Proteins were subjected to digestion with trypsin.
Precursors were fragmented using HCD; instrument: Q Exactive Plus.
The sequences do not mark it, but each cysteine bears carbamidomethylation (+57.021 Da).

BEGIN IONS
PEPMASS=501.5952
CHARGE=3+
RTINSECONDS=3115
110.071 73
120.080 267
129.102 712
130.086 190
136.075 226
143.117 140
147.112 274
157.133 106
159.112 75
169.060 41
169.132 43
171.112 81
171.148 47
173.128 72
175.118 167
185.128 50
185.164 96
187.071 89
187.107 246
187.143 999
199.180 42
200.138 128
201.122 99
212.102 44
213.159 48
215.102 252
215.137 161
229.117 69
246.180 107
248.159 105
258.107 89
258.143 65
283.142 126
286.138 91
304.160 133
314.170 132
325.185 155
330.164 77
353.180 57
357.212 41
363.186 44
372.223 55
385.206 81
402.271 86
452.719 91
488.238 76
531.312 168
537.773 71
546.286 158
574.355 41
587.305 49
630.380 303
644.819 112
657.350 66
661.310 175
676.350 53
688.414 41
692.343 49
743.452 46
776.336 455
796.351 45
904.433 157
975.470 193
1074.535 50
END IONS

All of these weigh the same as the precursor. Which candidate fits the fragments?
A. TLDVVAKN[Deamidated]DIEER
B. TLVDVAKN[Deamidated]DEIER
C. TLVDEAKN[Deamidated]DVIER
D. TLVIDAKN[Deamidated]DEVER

A

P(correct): 0.99
Explained peaks: [(187.143, "a2"), (776.336, "y6"), (975.470, "y8"), (661.310, "y5"), (175.118, "y1"), (215.137, "b2"), (546.286, "y4"), (904.433, "y7"), (304.160, "y2"), (314.170, "int. DVV"), (644.819, "y11^2+"), (452.719, "y7^2+"), (385.206, "int. DVVA"), (330.164, "b3"), (488.238, "y8^2+"), (537.773, "y9^2+"), (1074.535, "y9"), (587.305, "y10^2+")]